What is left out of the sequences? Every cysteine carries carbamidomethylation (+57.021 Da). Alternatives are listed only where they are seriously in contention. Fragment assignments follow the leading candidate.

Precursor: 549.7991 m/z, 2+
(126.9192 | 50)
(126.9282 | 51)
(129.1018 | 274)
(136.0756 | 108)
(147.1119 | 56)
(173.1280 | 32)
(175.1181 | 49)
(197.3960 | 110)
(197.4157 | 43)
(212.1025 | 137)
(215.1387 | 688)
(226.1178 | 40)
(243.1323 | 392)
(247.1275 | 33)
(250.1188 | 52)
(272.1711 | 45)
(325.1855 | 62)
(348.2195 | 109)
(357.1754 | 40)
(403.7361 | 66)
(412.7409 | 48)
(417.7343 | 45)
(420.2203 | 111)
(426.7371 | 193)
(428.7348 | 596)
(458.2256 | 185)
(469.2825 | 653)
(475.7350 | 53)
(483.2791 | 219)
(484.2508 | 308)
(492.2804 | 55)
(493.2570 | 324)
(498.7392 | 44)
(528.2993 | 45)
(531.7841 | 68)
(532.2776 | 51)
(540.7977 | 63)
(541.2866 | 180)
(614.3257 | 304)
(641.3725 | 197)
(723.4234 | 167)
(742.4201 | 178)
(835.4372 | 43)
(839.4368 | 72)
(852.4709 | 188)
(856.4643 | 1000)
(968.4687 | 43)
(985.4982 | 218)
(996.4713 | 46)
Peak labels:
247.1275 y2+
458.2256 y4+
614.3257 y5+
742.4201 y6+
856.4643 y7+
428.7348 y7++
985.4982 y8+
493.2570 y8++
243.1323 b2+
357.1754 b3+
641.3725 b5+
852.4709 b7+
426.7371 b7++
483.2791 b8++
839.4368 y7-NH3+
420.2203 y7-NH3++
968.4687 y8-NH3+
484.2508 y8-H2O++
835.4372 b7-NH3+
417.7343 b7-H2O++
215.1387 a2+
540.7977 p-H2O++
541.2866 p-NH3++
212.1025 internal PN
325.1855 internal PNI
Best candidate: LENKRPNID
Match confidence: 0.99
Runners-up: none in contention
Mods: none; Theoretical neutral mass: 1097.5829 Da; Precursor error: +0.7 ppm; Matched intensity: 72%; Cleavages seen: 7 of 8; Neutral mass: 1097.584 Da; Stretches of unproven order: P6-N7

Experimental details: Proteins were proteolysed with trypsin. Peptide fragmentation: HCD.